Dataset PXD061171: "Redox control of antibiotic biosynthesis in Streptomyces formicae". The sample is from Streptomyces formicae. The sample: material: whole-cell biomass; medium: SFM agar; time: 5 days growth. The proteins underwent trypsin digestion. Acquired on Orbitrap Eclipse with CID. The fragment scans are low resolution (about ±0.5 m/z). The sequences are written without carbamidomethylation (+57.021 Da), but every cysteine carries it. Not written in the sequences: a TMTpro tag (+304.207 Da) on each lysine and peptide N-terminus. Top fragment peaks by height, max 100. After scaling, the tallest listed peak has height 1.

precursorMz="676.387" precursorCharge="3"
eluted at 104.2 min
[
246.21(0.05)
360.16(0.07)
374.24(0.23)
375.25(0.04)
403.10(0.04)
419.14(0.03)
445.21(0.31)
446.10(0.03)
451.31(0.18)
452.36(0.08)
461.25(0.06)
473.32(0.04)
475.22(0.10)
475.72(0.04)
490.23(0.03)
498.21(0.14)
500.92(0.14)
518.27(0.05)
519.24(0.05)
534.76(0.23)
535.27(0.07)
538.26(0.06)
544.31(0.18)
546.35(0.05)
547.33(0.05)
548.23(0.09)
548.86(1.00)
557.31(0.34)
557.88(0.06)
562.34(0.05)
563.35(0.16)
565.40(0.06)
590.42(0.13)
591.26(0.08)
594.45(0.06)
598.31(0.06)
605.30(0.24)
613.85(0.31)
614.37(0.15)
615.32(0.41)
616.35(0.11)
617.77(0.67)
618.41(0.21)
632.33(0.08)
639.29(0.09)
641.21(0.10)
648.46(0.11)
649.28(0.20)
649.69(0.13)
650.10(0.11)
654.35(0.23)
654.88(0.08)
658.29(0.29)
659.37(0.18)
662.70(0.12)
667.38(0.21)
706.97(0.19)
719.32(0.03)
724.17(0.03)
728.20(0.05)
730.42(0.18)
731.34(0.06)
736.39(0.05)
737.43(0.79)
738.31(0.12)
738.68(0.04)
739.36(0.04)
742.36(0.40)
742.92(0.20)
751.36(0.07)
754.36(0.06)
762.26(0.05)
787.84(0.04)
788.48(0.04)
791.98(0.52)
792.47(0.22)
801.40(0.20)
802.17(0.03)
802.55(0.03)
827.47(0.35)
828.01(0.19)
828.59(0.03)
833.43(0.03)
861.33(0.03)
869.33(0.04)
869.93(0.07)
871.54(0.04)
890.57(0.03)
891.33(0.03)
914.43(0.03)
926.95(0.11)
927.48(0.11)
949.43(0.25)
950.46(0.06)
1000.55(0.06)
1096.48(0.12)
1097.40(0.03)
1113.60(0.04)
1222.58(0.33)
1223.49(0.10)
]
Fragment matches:
246.21	y2 +AR
374.24	y3 +Q
445.21	y4 +A
544.31	y5 +V
615.32	y6 +A
730.42	y7 +D
801.40	y8 +A
914.43	y9 +L
475.22	b2 +LG
546.35	b3 +A
871.54	b6 +EPV
1000.55	b7 +E
1113.60	b8 +L
557.31	b8++
613.85	b9++ +L
649.28	b10++ +A
706.97	b11++ +D
742.36	b12++ +A
791.98	b13++ +V
827.47	b14++ +A
927.48	b16++ +QA
598.31	y6-NH3
518.27	a3
375.25	y3 isotope
446.10	y4 isotope
616.35	y6 isotope
731.34	y7 isotope
Possible sequences:
1) LGAEPVELLADAVAQAR - 90%
Mods: only the fixed ones
Formula: C83[13C]7H152N22[15N]2O28
Monoisotopic mass: 2026.1383 Da
Explained intensity: 33%
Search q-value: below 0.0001
Protein's organism: Streptomyces formicae